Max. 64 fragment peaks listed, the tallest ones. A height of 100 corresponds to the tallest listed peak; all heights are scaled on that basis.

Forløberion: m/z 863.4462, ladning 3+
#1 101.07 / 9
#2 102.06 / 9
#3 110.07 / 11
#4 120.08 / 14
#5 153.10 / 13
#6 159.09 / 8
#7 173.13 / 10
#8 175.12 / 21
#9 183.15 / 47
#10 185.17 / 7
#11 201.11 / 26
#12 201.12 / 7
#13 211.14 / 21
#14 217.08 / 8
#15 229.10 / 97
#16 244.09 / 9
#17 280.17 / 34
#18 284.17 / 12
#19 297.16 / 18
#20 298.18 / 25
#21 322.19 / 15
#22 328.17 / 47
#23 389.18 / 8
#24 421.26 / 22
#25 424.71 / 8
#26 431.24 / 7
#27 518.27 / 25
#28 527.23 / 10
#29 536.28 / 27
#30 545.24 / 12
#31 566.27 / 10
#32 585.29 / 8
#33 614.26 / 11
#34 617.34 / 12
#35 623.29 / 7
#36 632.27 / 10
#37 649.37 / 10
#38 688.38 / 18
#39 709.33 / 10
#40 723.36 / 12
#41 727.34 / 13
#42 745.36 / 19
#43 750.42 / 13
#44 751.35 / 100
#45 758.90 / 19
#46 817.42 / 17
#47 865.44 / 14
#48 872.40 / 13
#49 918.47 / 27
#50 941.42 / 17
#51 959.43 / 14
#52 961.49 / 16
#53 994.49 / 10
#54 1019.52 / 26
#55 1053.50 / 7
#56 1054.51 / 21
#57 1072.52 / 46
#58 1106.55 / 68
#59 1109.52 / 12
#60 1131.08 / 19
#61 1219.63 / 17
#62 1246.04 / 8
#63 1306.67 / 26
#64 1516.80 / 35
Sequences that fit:
  PMVPSC(+57.02)SLSLPLSISTTEAVSFHK [very high, 99%]
Modifications: carbamidomethylation on C6
Formula: C114H186N28O36S2
Monoisotopic mass: 2587.3026 Da
Precursor error: +5.5 ppm
Matched intensity: 64%
Species: Homo sapiens
Fragment ions: {"immonium E": 102.06, "immonium H": 110.07, "immonium F": 120.08, "internal SL-CO": 173.13, "internal LP-CO": 183.15, "a2": 201.11, "internal SL": 201.12, "internal LP": 211.14, "b2": 229.10, "internal SLP-H2O": 280.17, "y2": 284.17, "internal SLP": 298.18, "b3": 328.17, "y3": 431.24, "y4": 518.27, "internal PSC(+57.02)SL": 545.24, "y5": 617.34, "internal PSC(+57.02)SLS": 632.27, "y6": 688.38, "y14^2": 758.90, "y7": 817.42, "b8": 872.40, "y8": 918.47, "b9-H2O": 941.42, "b9": 959.43, "y9": 1019.52, "b10-H2O": 1054.51, "b10": 1072.52, "y10": 1106.55, "y21^2": 1131.08, "y11": 1219.63, "y12": 1306.67, "y14": 1516.80}

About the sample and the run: Taxon: Homo sapiens. Conditions of this sample: strain: U2OS; material: cells; method: Q Exactive HF. How were the ions fragmented? By HCD.